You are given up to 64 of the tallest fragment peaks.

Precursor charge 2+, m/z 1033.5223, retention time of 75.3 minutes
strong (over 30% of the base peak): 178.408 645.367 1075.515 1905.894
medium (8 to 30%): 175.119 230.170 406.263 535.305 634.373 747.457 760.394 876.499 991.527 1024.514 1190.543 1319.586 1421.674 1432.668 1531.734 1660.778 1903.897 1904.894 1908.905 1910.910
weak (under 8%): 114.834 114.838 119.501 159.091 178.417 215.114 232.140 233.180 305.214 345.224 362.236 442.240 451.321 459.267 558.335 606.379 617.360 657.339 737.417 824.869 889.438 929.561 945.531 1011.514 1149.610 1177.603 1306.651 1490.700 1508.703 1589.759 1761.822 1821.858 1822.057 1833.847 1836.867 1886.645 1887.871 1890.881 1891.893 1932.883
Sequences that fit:
#1 [TMTpro]-TEVLEDWEDSVNIGR (confident, 99%)
Calculated monoisotopic mass: 2065.0289 Da
Precursor error: +0.6 ppm
Explained intensity: 56%
Organism: Homo sapiens
Residues whose order the peaks leave open: none
Peak labels: 159.091 Imm-W, 175.119 y1, 215.114 y2-NH3, 232.140 y2, 305.214 cleaved tag, 345.224 y3, 406.263 b1, 442.240 y4-NH3, 459.267 y4, 535.305 b2, 558.335 y5, 606.379 a3, 634.373 b3, 645.367 y6, 747.457 b4, 760.394 y7, 876.499 b5, 889.438 y8, 991.527 b6, 1024.514 precursor-H2O 2+, 1075.515 y9, 1149.610 a7, 1177.603 b7, 1190.543 y10, 1306.651 b8, 1319.586 y11, 1421.674 b9, 1432.668 y12, 1490.700 b10-H2O, 1508.703 b10, 1531.734 y13, 1589.759 b11-H2O, 1660.778 y14

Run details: Organism of origin: Homo sapiens. Sample details: strain: HCT116; material: cell lysate; extract: soluble fraction after 48-58 °C heat gradient; multiplexed treatments: water control, O-acetyl-ADP-ribose, ADP-ribose, nicotinamide, NAD, AMP (1 mM each). Digestion was done with trypsin. Spectra from Orbitrap Fusion Lumos, fragmentation method HCD.